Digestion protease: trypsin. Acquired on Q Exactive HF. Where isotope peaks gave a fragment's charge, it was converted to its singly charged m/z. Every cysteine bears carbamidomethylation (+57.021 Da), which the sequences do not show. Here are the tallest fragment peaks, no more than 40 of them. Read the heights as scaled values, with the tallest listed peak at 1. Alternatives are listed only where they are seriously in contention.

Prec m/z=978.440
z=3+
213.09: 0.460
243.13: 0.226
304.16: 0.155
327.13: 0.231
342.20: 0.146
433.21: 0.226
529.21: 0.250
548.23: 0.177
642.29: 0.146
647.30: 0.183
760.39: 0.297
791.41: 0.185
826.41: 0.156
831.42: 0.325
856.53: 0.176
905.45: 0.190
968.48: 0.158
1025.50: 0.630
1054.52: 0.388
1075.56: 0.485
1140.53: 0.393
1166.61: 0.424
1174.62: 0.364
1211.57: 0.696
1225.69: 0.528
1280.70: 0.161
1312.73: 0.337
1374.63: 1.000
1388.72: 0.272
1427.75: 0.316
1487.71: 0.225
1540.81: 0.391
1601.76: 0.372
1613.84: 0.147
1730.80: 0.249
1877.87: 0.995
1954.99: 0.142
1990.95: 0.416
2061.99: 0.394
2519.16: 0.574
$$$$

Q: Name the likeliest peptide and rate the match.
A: AMPDPDNMAIFENIYADGHALVDEER
Match confidence: high, 99%

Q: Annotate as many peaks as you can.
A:
213.09	int. PD
304.16	y2
327.13	int. PDN
433.21	y3
529.21	int. PDNMA
548.23	y4
642.29	int. PDNMAI
647.30	y5
760.39	y6
831.42	y7
968.48	y8
1025.50	y9
1140.53	y10
1211.57	y11
1374.63	y12
1487.71	y13
1601.76	y14
1730.80	y15
1877.87	y16
1990.95	y17
2061.99	y18
2519.16	y22

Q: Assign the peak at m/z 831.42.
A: The m/z 831.42 peak is y7, meaning the last 7 residues (ALVDEER), charge 1+.